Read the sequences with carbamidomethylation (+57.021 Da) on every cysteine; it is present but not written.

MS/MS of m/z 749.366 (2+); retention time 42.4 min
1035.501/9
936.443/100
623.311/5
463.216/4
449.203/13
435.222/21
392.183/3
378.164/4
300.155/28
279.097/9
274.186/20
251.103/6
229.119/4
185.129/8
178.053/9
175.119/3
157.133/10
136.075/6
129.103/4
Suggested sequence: ALDYVPTDAYDVR
ID confidence: 99%
Also possible: none found
Calculated monoisotopic mass: 1496.7147 Da
Share of listed intensity explained: 95%
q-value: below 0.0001
From protein: XRE family transcriptional regulator (RAM_00095, A0A9R0U489)
Position in protein: 214-226
Observed mass: 1496.717 Da
Identified fragments: 136.08 immonium Y, 157.13 a_2, 175.12 y_1, 185.13 b_2, 229.12 int LD, 251.10 int DY-28, 274.19 y_2, 279.10 int DY, 300.16 b_3, 378.16 int DYV, 392.18 int LDY, 435.22 a_4, 449.20 int AYDV, 463.22 b_4, 623.31 y_5, 936.44 y_8, 1035.50 y_9

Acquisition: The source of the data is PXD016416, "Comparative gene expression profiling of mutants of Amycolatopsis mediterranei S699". Sample origin: Amycolatopsis mediterranei S699. Experimental condition: material: cells. Proteins were digested with trypsin. Spectra were acquired on Q Exactive.